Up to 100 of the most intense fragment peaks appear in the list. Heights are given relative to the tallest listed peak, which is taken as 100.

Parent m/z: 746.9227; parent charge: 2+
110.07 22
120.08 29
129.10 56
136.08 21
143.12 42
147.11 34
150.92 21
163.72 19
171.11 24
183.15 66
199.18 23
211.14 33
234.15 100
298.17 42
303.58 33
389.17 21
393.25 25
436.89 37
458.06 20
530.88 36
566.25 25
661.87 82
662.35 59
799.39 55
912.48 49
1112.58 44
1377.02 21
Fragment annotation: y1 (147.11), y2 (234.15), y7 (799.39), y8 (912.48), y10 (1112.58), y12(2+) (661.87), b2 (171.11), y1-18 (129.10), a2 (143.12), int. PL-28 (183.15), int. PL (211.14), int. PLS (298.17), H immonium (110.07)
Top candidate: VAPLSIIHAEIDSK
Assignment confidence: 0.90
Modified residues: none | Chemical formula: C67H113N17O21 | Mass error: +0.8 ppm | Share of listed intensity explained: 62% | From protein: Large ribosomal subunit protein uL2 C-terminal domain-containing protein (H312_00732, A0A059F3H0) | Residues: 49-62 | Precursor neutral mass: 1491.831 Da

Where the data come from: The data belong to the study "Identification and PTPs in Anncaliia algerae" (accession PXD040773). Sampled organism(s): Anncaliia algerae. The sample: material: purified polar tubes from germinated spores; extract: total extract: 2.5% SDS with 100 mM DTT. The peptides come from proteins digested with trypsin. These are HCD spectra acquired on Q Exactive HF.